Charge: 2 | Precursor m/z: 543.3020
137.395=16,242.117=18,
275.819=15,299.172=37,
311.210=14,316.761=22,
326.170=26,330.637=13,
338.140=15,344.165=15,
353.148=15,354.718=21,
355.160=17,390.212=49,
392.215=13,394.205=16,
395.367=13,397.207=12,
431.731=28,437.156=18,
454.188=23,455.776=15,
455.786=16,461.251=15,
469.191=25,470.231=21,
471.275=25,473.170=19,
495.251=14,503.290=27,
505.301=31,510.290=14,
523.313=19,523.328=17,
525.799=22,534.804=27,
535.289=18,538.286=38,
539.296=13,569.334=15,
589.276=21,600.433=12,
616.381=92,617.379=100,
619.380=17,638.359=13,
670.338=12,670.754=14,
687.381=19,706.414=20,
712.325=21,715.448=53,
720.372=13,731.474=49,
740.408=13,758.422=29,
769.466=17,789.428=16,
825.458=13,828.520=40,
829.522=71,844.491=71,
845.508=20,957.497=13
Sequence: [+57.0215]-SPEVLLGSAR (75%); something else (25%)
Observed mass: 1084.589 Da
Peak labels: y4 at 390.212 | y5 at 503.290 | y6 at 616.381 | y7 at 715.448 | y8 at 844.491 | y9²⁺ at 471.275 | b2 at 242.117 | b4 at 470.231 | b3-H2O at 353.148 | internal PEV at 326.170

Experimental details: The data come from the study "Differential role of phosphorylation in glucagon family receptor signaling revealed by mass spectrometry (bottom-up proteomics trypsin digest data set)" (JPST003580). This sample is of Homo sapiens origin. Recorded for this sample: strain: FreeStyle 293-F; material: cells; treatment: vehicle (DMSO); time: 10 min. Cleavage enzyme: trypsin.